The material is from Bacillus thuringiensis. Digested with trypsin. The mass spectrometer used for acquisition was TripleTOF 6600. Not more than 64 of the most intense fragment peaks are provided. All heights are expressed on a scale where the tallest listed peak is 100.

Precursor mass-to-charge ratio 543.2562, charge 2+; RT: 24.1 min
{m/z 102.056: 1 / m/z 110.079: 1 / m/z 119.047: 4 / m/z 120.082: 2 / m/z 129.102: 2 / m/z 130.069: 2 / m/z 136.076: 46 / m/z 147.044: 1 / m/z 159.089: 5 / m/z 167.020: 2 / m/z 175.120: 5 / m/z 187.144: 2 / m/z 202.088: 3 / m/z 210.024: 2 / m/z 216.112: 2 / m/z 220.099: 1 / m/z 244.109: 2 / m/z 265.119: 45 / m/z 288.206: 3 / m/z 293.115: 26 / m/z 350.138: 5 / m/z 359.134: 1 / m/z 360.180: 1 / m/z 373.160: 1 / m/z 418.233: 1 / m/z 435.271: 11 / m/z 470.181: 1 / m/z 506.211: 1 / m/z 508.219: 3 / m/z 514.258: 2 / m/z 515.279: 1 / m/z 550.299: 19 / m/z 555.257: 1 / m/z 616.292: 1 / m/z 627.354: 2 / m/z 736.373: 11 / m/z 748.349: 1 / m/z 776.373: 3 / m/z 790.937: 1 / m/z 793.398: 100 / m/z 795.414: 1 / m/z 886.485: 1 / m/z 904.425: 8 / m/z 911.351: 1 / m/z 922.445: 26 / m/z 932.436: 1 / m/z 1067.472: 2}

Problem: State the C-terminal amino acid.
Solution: Arginine [R].

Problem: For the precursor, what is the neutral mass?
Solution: Multiplying (m/z − 1.00728) by 2 gives a neutral mass of 1084.498 Da.

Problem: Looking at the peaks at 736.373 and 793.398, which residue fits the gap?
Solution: The step is 57.025; glycine (G) has residue mass 57.021 and matches it.

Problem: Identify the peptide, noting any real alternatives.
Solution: YEGWDFLR
Confidence: 99%

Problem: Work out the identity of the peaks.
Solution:
102.056,Imm-E
120.082,Imm-F
136.076,Imm-Y
159.089,Imm-W
175.120,y1
216.112,internal GW-CO
244.109,internal GW
265.119,a2
288.206,y2
293.115,b2
350.138,b3
359.134,internal GWD
360.180,y5-NH3^2
435.271,y3
550.299,y4
736.373,y5
776.373,y6-NH3
793.398,y6
904.425,y7-H2O
922.445,y7

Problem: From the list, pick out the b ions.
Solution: b2 and b3.

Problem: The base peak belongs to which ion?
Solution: Peak m/z 793.398 -> y6: the last 6 residues (GWDFLR), charge 1+.

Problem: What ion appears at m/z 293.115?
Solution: m/z 293.115 is identified as b2, representing the first 2 residues (YE), charge 1+.

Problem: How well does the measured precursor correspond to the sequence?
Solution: m/z calculated: 543.2562. Resulting error: 0.0 ppm.